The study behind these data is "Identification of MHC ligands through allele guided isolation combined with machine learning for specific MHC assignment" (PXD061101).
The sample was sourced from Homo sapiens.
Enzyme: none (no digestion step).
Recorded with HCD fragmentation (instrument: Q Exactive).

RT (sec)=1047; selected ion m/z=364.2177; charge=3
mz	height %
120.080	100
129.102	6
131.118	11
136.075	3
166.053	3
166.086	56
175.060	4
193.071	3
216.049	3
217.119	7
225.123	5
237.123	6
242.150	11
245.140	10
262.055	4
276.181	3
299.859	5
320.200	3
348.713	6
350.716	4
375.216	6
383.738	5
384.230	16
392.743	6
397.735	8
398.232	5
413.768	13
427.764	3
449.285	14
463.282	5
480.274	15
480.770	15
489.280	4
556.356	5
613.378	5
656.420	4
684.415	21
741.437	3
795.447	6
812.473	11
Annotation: 166.086 -> y1+, 237.123 -> y2+, 489.280 -> y8++, 242.150 -> b2+, 427.764 -> b7++, 463.282 -> b8++, 480.274 -> y8-H2O++, 480.770 -> y8-NH3++, 225.123 -> b2-NH3+, 120.080 -> imm F
Interpretation: IQQKRTVAF (prob. 98%)
Modified residues: none | Formula: C49H83N15O13 | Explained intensity: 52% | Bonds covered: 4 of 8 | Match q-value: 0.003 | Protein match: WASH complex subunit 3 (WASHC3, Q9Y3C0) | Location: 21-29 | Protein's organism: Homo sapiens | Observed mass: 1089.631 Da